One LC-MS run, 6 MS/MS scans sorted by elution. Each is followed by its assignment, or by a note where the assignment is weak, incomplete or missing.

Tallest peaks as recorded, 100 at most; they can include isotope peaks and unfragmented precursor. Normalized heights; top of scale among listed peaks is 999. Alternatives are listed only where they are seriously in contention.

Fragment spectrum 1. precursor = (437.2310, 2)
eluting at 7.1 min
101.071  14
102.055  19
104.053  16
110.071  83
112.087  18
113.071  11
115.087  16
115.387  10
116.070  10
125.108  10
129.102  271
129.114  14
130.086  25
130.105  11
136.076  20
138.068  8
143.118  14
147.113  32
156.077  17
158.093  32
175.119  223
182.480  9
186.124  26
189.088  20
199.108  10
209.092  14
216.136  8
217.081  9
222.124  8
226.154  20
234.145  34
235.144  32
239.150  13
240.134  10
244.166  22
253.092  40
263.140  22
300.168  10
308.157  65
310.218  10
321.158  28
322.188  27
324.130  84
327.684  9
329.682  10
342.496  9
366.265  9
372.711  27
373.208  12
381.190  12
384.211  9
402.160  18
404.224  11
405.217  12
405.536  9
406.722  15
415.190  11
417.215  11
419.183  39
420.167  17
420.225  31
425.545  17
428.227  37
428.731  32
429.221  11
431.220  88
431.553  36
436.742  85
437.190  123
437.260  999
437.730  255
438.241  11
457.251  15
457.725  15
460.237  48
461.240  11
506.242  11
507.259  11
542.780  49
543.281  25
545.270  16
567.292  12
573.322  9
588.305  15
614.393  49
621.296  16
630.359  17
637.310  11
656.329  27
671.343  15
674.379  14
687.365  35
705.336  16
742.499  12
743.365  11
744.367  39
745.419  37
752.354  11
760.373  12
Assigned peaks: none made
Peptide: unknown
Measured neutral mass: 872.447 Da

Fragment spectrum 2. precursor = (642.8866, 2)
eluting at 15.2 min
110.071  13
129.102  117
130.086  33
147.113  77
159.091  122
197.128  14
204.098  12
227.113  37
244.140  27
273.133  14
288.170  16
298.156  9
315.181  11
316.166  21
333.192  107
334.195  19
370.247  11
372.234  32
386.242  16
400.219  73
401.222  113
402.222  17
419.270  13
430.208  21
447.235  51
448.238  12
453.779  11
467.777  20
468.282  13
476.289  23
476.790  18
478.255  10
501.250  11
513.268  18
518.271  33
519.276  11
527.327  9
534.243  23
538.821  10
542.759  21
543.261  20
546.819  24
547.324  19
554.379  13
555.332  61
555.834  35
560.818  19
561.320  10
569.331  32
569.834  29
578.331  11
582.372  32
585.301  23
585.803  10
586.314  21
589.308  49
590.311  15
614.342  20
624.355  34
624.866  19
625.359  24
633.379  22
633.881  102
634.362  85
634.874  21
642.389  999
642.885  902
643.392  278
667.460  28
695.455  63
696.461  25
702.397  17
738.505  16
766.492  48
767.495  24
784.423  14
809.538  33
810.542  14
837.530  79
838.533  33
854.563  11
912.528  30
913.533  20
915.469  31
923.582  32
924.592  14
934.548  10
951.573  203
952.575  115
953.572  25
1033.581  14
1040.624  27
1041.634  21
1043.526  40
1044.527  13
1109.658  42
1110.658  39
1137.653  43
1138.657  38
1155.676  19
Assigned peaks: 147.113 -> y1+ +K; 333.192 -> y2+ +W; 447.235 -> y3+ +N; 518.271 -> y4+ +A; 589.308 -> y5+ +A; 702.397 -> y6+ +I; 912.528 -> y8+ +PI; 1040.624 -> y9+ +K; 244.140 -> b2+ +SR; 372.234 -> b3+ +K; 582.372 -> b5+ +PI; 695.455 -> b6+ +I; 766.492 -> b7+ +A; 837.530 -> b8+ +A; 419.270 -> b8++; 951.573 -> b9+ +N; 476.289 -> b9++; 1137.653 -> b10+ +W; 569.331 -> b10++; 129.102 -> y1-H2O+; 130.086 -> y1-NH3+; 315.181 -> y2-H2O+; 316.166 -> y2-NH3+; 430.208 -> y3-NH3+; 501.250 -> y4-NH3+; 227.113 -> b2-NH3+; 934.548 -> b9-NH3+; 467.777 -> b9-NH3++; 560.818 -> b10-NH3++; 554.379 -> a5+; 667.460 -> a6+; 809.538 -> a8+; 923.582 -> a9+; 1109.658 -> a10+; 633.379 -> precursor-H2O++; 159.091 -> immonium W; 334.195 -> y2+ 13C; 448.238 -> y3+ 13C; 468.282 -> b9-NH3++ 13C; 476.790 -> b9++ 13C; 519.276 -> y4+ 13C; 561.320 -> b10-NH3++ 13C; 569.834 -> b10++ 13C; 590.311 -> y5+ 13C; 633.881 -> precursor-H2O++ 13C; 696.461 -> b6+ 13C; 767.495 -> b7+ 13C; 810.542 -> a8+ 13C; 838.533 -> b8+ 13C; 913.533 -> y8+ 13C; 924.592 -> a9+ 13C; 952.575 -> b9+ 13C; 953.572 -> b9+ 13C2; 1041.634 -> y9+ 13C; 1110.658 -> a10+ 13C; 1138.657 -> b10+ 13C
Peptide: SRKPIIAANWK selected as M+1
Reliability: 90%
Other possibilities: none found
Share of listed intensity explained: 41%
Backbone bonds with an ion: 8 of 10
Measured neutral mass: 1283.759 Da (M+1 peak)

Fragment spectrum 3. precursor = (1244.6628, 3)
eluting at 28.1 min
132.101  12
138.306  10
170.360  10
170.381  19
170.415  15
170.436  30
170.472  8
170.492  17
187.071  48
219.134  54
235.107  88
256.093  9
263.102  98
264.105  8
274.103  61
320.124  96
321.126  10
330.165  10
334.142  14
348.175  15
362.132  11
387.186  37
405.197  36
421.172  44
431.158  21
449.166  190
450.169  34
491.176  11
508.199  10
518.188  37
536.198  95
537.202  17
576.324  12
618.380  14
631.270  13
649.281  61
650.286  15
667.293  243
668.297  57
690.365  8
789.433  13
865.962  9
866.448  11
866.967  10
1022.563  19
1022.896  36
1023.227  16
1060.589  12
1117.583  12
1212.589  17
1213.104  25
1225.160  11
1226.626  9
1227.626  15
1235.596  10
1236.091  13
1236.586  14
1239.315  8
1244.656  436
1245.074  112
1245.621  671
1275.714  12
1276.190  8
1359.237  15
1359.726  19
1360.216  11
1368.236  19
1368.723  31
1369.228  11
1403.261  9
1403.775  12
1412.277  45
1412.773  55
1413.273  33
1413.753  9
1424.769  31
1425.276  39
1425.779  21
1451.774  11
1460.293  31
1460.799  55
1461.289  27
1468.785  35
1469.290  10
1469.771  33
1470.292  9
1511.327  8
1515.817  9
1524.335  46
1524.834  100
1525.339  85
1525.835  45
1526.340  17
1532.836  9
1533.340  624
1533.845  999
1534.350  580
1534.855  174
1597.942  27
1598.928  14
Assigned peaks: none made
Peptide: unassigned
Measured neutral mass: 3730.967 Da

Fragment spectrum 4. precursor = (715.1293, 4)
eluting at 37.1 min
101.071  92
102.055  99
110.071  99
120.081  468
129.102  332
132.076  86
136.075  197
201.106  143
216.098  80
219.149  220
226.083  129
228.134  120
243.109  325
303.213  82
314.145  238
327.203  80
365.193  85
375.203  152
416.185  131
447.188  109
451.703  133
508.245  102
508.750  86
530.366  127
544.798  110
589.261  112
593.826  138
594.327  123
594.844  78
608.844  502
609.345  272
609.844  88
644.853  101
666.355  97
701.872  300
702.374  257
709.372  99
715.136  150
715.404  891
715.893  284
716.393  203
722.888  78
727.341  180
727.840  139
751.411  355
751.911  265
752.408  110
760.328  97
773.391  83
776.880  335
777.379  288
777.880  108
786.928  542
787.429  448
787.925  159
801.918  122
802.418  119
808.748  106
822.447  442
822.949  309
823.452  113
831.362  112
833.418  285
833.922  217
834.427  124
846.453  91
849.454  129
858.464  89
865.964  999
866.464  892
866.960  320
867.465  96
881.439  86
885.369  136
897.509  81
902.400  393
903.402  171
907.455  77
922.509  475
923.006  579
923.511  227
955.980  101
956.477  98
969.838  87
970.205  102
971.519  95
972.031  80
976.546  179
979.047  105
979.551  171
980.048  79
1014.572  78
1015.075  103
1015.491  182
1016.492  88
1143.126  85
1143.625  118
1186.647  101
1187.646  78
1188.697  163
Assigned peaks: none made
Peptide: unknown
Measured neutral mass: 2856.488 Da

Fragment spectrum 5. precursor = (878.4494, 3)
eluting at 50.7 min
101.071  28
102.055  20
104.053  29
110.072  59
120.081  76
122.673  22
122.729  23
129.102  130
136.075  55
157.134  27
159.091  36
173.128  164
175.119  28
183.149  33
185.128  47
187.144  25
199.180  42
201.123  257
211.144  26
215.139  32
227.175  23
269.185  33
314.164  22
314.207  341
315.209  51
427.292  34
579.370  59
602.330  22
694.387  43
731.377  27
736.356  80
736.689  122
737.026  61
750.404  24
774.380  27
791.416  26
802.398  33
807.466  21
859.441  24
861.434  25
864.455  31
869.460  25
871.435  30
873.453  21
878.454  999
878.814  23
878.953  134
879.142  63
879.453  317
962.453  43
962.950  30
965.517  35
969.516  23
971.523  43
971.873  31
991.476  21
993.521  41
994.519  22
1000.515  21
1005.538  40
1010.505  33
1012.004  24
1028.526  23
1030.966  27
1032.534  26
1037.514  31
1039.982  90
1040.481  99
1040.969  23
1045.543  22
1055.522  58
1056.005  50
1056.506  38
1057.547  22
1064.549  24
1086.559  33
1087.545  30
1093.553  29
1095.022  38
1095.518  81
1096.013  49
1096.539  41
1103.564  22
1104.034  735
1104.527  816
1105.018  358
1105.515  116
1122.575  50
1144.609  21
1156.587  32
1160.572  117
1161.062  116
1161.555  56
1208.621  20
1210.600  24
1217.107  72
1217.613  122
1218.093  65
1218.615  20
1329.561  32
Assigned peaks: none made
Peptide: no confident match
Measured neutral mass: 2632.326 Da

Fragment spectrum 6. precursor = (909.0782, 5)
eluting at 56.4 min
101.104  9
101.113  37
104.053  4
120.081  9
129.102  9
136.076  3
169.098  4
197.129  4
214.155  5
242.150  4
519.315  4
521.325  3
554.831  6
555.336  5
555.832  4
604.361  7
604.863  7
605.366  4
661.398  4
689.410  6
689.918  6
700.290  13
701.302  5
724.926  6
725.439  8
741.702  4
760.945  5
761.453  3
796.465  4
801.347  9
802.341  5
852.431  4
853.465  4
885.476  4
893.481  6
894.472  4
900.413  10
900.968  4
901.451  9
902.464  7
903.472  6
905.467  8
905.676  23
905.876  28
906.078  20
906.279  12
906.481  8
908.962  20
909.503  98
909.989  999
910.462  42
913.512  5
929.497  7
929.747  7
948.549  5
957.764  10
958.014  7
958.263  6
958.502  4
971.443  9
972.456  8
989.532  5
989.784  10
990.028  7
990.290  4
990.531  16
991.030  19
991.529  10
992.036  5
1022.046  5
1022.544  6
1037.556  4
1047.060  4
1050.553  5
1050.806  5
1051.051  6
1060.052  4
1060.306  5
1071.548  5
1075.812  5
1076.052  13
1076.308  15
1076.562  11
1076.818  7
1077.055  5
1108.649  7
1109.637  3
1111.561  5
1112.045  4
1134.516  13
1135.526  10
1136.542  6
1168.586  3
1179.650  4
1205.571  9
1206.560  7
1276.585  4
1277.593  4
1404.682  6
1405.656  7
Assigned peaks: none made
Peptide: unknown
Measured neutral mass: 4540.355 Da

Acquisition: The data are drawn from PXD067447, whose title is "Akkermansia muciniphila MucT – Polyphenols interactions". Species sampled: Akkermansia muciniphila ATCC BAA-835. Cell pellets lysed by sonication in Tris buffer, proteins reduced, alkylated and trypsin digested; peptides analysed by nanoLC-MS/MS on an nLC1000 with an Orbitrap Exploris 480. Conditions of this sample: strain: MucT (ATCC BAA-835); material: cells; medium: basal medium; treatment: vehicle control; time: 21 h. Protease for the digest: trypsin. The mass spectrometer used was Orbitrap Exploris 480, with HCD as the fragmentation method.